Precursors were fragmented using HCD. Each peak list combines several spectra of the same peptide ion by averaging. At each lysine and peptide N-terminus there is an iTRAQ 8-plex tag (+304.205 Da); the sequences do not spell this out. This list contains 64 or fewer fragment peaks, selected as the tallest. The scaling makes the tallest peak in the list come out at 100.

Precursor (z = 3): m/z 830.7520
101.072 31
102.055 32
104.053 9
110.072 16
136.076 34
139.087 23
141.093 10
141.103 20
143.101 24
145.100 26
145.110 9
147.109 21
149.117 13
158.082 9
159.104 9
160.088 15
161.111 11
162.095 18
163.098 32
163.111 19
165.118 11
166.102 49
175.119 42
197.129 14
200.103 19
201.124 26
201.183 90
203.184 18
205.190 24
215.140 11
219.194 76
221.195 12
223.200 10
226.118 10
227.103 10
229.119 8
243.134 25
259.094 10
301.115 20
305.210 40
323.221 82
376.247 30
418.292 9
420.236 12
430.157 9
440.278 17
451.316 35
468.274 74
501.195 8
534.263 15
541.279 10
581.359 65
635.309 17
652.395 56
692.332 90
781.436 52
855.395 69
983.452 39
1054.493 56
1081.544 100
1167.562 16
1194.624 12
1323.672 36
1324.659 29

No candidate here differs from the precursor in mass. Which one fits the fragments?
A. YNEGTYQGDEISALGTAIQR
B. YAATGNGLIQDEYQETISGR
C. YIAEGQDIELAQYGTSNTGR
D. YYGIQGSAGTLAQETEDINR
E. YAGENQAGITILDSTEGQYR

Candidate C. The b and y ion matches total 2 for A, 3 for B, 15 for C, 2 for D and 2 for E.

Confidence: high
Annotation: imm. Q 101.072; imm. E 102.055; imm. Y 136.076; y(1) 175.119; int. AQ 200.103; int. DI-CO 201.124; int. IE-CO 215.140; int. DI 229.119; int. IE 243.134; int. GQD 301.115; cleaved tag 305.210; int. EGQD 430.157; a(1) 440.278; b(1) 468.274; y(5) 534.263; b(2) 581.359; y(6) 635.309; b(3) 652.395; y(7) 692.332; b(4) 781.436; y(8) 855.395; y(9) 983.452; y(10) 1054.493; b(7) 1081.544; y(11) 1167.562; b(8) 1194.624; b(9) 1323.672; b(9) isotope 1324.659